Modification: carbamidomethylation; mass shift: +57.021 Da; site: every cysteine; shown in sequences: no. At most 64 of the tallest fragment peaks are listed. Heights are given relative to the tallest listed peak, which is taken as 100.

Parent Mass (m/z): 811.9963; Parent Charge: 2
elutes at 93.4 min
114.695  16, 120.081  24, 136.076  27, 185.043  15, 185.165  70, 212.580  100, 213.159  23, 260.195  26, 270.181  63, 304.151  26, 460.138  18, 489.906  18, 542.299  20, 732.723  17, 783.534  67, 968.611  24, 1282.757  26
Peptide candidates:
1. VLGASGGIGQPLSLLLK (confidence 90%)
Modified residues: none
Elemental formula: C74H131N19O21
Share of listed intensity explained: 55%
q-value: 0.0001
Source protein: Malate dehydrogenase, mitochondrial (MDH2, P40926)
Residues: 29-45
Protein's organism: Homo sapiens
Precursor neutral mass: 1621.978 Da
Specificity: one end was not made by the enzyme
Order not fixed by the main ion series: V1-L2, S5-G7, G9-Q10, P11-L15, L16-K17
Fragment matches:
* 185.165 = a2
* 783.534 = y7
* 270.181 = b3
* 260.195 = y2
* 1282.757 = y13
* 968.611 = y9
* 213.159 = b2
* 542.299 = b7

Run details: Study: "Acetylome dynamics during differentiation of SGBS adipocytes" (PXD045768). This sample is of Homo sapiens origin. Conditions of this sample: strain: SGBS; material: differentiating adipocytes (cells); treatment: adipogenic differentiation; extract: acetyl-lysine immunoaffinity enriched peptides. Cleaved with trypsin. The mass spectrometer used for acquisition was Q Exactive HF.